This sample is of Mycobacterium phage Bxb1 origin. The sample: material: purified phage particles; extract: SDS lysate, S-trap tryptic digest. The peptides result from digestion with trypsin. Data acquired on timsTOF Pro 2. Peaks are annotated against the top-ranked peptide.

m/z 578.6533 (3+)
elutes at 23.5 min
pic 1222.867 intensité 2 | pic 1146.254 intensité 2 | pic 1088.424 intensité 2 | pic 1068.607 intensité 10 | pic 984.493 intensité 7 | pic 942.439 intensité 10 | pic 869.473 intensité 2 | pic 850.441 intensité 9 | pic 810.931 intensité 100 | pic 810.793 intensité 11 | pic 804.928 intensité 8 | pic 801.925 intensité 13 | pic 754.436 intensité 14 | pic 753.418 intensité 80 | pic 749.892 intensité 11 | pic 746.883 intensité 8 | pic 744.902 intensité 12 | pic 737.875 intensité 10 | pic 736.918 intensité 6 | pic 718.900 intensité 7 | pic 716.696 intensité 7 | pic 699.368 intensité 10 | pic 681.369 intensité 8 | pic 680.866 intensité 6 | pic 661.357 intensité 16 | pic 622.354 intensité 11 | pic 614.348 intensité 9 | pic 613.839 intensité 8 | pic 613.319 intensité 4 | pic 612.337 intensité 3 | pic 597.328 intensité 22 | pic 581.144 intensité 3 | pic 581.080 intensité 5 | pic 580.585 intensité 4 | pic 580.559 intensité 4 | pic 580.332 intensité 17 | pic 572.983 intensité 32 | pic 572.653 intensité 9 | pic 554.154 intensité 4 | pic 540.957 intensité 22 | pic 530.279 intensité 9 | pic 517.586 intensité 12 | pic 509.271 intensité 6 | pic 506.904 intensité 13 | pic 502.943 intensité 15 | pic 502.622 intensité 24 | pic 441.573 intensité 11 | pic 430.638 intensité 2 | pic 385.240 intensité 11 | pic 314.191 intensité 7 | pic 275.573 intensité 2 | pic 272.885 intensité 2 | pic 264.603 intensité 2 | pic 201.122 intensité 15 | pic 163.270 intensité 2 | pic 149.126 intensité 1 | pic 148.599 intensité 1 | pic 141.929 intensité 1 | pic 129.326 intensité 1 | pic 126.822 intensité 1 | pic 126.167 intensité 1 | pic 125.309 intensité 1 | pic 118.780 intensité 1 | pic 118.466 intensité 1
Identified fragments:
ion	m/z
y4	509.27
y5 +L	622.35
y10++	597.33
y11++ +Q	661.36
y13++ +AL	753.42
y14++ +D	810.93
y14+++	540.96
b6	612.34
b8 +EK	869.47
b9 +D	984.49
y13-NH3++	744.90
y14-H2O++	801.93
a2	201.12
precursor-H2O+++	572.65
Proposed sequence: IDALQAEKDKLAYQK (confidence 99%)
Mods: none; Calculated monoisotopic mass: 1732.9359 Da; Precursor mass error: +1.2 ppm; Cleavages seen: 9 of 14; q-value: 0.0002; Protein match: Tapemeasure protein (22, Q9B099); Residues: 702-716; Observed mass: 1732.938 Da